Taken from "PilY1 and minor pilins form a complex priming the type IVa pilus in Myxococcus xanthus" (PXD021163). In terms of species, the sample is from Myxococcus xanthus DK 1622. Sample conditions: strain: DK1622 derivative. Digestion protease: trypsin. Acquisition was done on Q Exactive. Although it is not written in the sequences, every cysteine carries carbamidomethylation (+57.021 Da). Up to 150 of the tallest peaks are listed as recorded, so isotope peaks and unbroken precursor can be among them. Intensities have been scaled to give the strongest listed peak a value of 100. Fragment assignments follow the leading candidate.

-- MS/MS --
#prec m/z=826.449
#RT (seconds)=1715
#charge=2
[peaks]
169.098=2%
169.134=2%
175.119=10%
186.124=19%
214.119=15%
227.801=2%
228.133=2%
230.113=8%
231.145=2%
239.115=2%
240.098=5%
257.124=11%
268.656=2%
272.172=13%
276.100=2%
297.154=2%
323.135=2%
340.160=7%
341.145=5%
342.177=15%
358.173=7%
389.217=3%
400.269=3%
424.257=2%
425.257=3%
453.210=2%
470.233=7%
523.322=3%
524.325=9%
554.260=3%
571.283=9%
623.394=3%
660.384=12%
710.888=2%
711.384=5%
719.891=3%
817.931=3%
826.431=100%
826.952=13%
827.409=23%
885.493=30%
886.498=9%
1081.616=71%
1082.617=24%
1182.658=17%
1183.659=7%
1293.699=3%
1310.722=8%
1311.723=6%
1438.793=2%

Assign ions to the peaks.
175.119 → y(1)
272.172 → y(2)
400.269 → y(3)
660.384 → y(5)
885.493 → y(7)
1081.616 → y(9)
1182.658 → y(10)
1310.722 → y(11)
1438.793 → y(12)
719.891 → y(12)^2
214.119 → b(2)
342.177 → b(3)
470.233 → b(4)
571.283 → b(5)
1293.699 → y(11)-NH3
710.888 → y(12)-H2O^2
711.384 → y(12)-NH3^2
453.210 → b(4)-NH3
554.260 → b(5)-NH3
186.124 → a(2)
817.931 → prec-NH3^2
228.133 → int. VQ
230.113 → int. QT
257.124 → int. QQ
340.160 → int. QQT-H2O
358.173 → int. QQT
389.217 → int. PYK
886.498 → y(7) M+1
1082.617 → y(9) M+1
1183.659 → y(10) M+1
1311.723 → y(11) M+1

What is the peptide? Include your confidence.
NVQQTPVPQPYKPR
Certainty: secure, 99%

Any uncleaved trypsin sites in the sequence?
Missed sites: 0.

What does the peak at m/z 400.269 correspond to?
m/z 400.269 is assigned as y(3), that is, the last 3 residues (KPR), charge 1+.

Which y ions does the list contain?
y1, y2, y3, y5, y7, y9, y10, y11 and y12.